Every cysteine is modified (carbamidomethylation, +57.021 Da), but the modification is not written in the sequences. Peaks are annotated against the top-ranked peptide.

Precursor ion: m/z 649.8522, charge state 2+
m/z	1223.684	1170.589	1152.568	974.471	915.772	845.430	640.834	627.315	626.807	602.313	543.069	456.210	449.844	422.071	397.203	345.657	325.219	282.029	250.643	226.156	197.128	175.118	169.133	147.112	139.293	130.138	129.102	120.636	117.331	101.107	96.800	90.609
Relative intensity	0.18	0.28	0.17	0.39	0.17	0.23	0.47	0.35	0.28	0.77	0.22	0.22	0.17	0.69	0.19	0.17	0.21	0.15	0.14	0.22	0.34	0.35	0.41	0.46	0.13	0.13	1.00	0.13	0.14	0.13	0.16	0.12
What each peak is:
101.107: a1
129.102: y1-H2O
147.112: y1
226.156: b2
325.219: b3
397.203: int. PVEA
602.313: y6
640.834: precursor-H2O 2+
845.430: y9
974.471: y10
1152.568: b12
1170.589: y12
Possible sequences:
#1 KPVEATAPGTAEK (prob. 0.99)
Mods: none; Molecular formula: C56H95N15O20; Calculated mass: 1297.6878 Da; Mass error: +1.6 ppm; Matched intensity: 49%; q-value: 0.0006; Protein match: Serpin H1 (Serpinh1, A6I6G9); Protein positions: 22-34; Protein's organism: Rattus norvegicus; Neutral mass: 1297.690 Da; Order taken from the database: A5-A7, P8-E12

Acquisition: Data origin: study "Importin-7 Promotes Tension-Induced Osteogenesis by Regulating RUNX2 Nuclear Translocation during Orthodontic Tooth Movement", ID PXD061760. The sample was obtained from Rattus norvegicus. Recorded for this sample: material: bone marrow mesenchymal stem cells (lysate); pull-down: anti-IPO7 antibody; extract: immunoprecipitate. Protein digestion was performed with trypsin. Measurements were performed with Q Exactive as the instrument. Processing: isotope clusters collapsed and converted to charge 1; other peaks left as measured.